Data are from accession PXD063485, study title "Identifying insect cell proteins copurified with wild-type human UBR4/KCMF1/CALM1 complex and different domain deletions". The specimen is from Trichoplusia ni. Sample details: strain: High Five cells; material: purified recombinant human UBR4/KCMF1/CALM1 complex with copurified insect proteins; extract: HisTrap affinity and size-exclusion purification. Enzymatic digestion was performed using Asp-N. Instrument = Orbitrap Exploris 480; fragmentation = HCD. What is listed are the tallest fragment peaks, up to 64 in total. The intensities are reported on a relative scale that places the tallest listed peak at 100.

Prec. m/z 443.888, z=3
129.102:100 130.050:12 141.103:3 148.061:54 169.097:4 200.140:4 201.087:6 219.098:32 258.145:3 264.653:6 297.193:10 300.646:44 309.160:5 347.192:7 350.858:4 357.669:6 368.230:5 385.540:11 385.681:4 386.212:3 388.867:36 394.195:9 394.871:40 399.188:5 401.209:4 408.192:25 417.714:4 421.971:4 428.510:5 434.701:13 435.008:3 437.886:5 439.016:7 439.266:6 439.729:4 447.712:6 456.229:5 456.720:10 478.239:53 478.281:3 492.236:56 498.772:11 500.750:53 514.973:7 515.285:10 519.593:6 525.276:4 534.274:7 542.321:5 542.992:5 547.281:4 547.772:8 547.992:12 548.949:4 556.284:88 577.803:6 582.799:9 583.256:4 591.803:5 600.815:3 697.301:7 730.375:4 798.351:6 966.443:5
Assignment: DRRGDNTPAKAE
Chance of being right: 99%
Could also be: none in contention
Formula: C52H88N20O21
Calculated mass: 1328.6433 Da
Peptide ends: one end was not made by the enzyme
Marked peaks: 556.284 (b10 2+) | 492.236 (b9 2+) | 148.061 (y1) | 300.646 (b5 2+) | 219.098 (y2) | 408.192 (b7 2+) | 130.050 (y1-H2O) | 456.720 (b8 2+) | 297.193 (internal-PAK) | 515.285 (y5) | 582.799 (b11-H2O 2+) | 547.772 (b10-NH3 2+) | 697.301 (b6-NH3) | 347.192 (y3) | 357.669 (b6 2+) | 201.087 (y2-H2O) | 447.712 (b8-H2O 2+) | 798.351 (b7-NH3) | 591.803 (b11 2+) | 437.886 (prec-H2O 3+) | 399.188 (b7-H2O 2+) | 966.443 (b9-NH3) | 368.230 (internal-PAKA) | 169.097 (internal-PA) | 730.375 (y7) | 547.281 (b10-H2O 2+) | 200.140 (internal-AK) | 583.256 (b5-NH3) | 258.145 (y5 2+) | 141.103 (internal-PA-CO)